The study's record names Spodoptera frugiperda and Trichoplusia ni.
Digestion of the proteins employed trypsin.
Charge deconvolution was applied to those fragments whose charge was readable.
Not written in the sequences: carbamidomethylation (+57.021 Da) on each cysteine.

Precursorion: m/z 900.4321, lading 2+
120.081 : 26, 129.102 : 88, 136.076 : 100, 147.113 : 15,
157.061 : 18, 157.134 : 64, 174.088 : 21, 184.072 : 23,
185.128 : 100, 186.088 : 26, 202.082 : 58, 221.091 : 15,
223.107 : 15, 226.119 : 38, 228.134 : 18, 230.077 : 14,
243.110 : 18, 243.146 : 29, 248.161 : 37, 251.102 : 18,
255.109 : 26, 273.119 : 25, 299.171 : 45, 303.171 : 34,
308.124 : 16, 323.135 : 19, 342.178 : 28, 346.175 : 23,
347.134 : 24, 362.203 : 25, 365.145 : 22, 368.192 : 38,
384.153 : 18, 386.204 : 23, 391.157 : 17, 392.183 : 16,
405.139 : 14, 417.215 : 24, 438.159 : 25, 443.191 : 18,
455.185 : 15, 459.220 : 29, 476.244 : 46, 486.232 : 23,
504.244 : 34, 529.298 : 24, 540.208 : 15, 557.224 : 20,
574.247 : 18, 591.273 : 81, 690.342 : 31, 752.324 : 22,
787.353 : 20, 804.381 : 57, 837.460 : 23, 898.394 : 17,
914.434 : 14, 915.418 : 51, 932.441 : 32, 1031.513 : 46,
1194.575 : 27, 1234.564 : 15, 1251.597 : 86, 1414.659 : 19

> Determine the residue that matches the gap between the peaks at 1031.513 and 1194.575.
Observed difference: 163.062. Matching residue: tyrosine (Y). Residue mass: 163.063.

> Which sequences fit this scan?
LANSYGYVQNVN[+0.9840]NNKT
Posterior probability: 95%
Next best: none

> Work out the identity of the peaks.
y2 +KT = 248.161, y3 +N = 362.203, y4 +N = 476.244, y5 +N[+0.9840] = 591.273, y6 +V = 690.342, y7 +N = 804.381, y8 +Q = 932.441, y9 +V = 1031.513, y10 +Y = 1194.575, y11 +G = 1251.597, y12 +Y = 1414.659, b2 +LA = 185.128, b3 +N = 299.171, b4 +S = 386.204, y4-NH3 = 459.220, y5-NH3 = 574.247, y7-NH3 = 787.353, y8-H2O = 914.434, y8-NH3 = 915.418, y11-NH3 = 1234.564, b4-H2O = 368.192, b7-NH3 = 752.324, a2 = 157.134, int. NS-CO = 174.088, int. NS-H2O = 184.072, int. AN = 186.088, int. NS = 202.082, int. YG = 221.091, int. SY-CO = 223.107, int. VQ = 228.134, int. N[+0.9840]N = 230.077, int. QN = 243.110, int. NK = 243.146, int. SY = 251.102, int. ANS-H2O = 255.109, int. ANS = 273.119, int. SYG = 308.124, int. VQN = 342.178, int. NSY-H2O = 347.134, int. NSY = 365.145, int. YGY = 384.153, int. NVN[+0.9840]N = 443.191, immonium Y = 136.076

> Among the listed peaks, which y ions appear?
y2, y3, y4, y5, y6, y7, y8, y9, y10, y11 and y12.

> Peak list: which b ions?
b2, b3 and b4.